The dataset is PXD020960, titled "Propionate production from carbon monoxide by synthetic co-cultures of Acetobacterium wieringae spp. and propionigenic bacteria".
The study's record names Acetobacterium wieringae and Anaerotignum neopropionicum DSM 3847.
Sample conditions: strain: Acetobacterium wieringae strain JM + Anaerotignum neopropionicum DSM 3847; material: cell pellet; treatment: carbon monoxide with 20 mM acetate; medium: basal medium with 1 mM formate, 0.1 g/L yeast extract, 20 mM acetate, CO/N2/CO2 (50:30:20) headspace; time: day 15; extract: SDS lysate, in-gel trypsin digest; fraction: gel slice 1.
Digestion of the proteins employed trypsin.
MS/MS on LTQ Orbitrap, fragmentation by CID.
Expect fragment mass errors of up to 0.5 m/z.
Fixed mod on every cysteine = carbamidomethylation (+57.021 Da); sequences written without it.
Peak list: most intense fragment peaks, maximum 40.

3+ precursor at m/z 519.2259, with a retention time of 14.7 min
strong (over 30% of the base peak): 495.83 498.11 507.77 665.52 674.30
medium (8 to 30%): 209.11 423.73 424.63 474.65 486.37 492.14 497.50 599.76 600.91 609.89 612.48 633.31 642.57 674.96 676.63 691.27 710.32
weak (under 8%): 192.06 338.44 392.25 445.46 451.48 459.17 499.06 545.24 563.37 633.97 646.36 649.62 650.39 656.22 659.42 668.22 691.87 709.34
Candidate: AHEELEHM[Oxidation]CLDR (prob. 0.99)
Modified residues: oxidation on M8; Calculated monoisotopic mass: 1554.6555 Da; Mass error: +0.2 ppm; Bonds covered: 7 of 11; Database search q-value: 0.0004; Protein match: Argininosuccinate synthase (argG, A0A1F2PKQ5); Position in protein: 284-295; Taxon: Acetobacterium wieringae; Order not fixed by the main ion series: E4-E6, C9-L10, D11-R12
Peaks accounted for:
b2 209.11
b7 2+ 423.73
y6 2+ 424.63
y11 3+ 495.83
b8 2+ 497.50
y4 563.37
y9 2+ 609.89
b10 2+ 633.97
y10-H2O 2+ 665.52
y10 2+ 674.30
b11 2+ or b6-H2O 691.27
b6 709.34
y5 710.32